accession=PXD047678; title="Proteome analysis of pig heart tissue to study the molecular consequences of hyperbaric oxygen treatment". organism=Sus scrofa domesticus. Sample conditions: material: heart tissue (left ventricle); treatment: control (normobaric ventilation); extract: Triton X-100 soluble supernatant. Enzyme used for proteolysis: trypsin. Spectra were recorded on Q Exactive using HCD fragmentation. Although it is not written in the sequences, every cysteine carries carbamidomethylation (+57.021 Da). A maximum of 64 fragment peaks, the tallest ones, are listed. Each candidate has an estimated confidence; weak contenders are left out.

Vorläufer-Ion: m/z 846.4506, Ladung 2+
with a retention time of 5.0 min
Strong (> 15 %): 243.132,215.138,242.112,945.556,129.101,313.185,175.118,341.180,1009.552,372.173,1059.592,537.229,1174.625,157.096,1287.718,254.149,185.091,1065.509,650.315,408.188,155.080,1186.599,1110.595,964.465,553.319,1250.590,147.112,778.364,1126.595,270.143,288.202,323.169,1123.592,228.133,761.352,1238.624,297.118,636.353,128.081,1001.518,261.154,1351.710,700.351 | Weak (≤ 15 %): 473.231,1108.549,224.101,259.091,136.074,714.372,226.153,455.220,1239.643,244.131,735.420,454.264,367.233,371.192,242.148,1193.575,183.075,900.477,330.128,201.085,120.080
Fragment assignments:
mz,ion
175.118,y1 +R
288.202,y2 +L
553.319,y4 +HQ
700.351,y5 +M[Oxidation]
1009.552,y8 +PLV
1123.592,y9 +N
1238.624,y10 +D
1351.710,y11 +I
185.091,b2 +SP
242.112,b3 +G
341.180,b4 +V
454.264,b5 +I
636.353,y5-CH4SO
735.420,y6-CH4SO
945.556,y8-CH4SO
1174.625,y10-CH4SO
1287.718,y11-CH4SO
224.101,b3-H2O
323.169,b4-H2O
157.096,a2
313.185,a4
254.149,PGV internal
367.233,PGVI internal
Hits:
- SPGVIDNPLVM[Oxidation]HQLR 0.99
PTMs: oxidation on M11 | Monoisotopic mass: 1690.8825 Da | Mass error: +2.5 ppm | Explained intensity: 43% | Bonds covered: 10 of 14 | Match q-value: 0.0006 | Precursor neutral mass: 1690.887 Da | Order not shown by the fragments: S1-P2, P8-V10, H12-Q13
Probable co-eluting peptide: LEEAGGATSVQIEM[Oxidation]NK, 2+, precursor 846.91. Ions: y1 147.112, b2 243.132, y2 261.154, b3 372.173, y3 408.188, y4 537.229, y5 650.315, y11 1193.575, y12 1250.590